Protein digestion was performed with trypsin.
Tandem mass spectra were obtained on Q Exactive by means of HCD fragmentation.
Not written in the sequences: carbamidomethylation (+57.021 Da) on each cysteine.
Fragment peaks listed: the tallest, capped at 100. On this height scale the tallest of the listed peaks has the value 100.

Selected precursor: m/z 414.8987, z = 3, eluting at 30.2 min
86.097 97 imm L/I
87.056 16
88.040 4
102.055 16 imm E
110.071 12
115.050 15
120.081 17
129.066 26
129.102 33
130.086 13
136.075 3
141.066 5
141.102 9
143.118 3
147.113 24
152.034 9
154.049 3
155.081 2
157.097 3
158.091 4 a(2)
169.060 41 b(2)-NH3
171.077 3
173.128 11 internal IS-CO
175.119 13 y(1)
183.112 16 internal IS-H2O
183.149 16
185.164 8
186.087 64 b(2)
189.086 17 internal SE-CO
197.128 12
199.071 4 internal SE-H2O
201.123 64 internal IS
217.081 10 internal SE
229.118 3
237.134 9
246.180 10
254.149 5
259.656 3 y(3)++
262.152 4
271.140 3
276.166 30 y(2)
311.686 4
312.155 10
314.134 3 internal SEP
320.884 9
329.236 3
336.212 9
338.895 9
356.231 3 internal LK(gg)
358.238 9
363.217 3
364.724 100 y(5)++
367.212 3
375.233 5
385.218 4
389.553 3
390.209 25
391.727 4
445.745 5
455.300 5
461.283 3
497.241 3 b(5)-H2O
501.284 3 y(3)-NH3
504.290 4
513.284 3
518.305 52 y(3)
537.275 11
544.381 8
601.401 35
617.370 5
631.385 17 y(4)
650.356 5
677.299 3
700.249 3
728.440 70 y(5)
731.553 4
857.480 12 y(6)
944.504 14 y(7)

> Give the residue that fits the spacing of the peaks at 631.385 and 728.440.
The spacing of 97.055 matches proline (P), whose residue mass is 97.053.

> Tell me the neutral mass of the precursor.
The neutral mass is 1241.674 Da, from (m/z − 1.00728) × 3.

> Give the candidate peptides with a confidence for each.
GQISEPLK(gg)TR (confident, 99%)

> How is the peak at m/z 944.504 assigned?
Peak m/z 944.504 -> y(7): the last 7 residues (SEPLKTR), charge 1+.

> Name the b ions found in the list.
b2.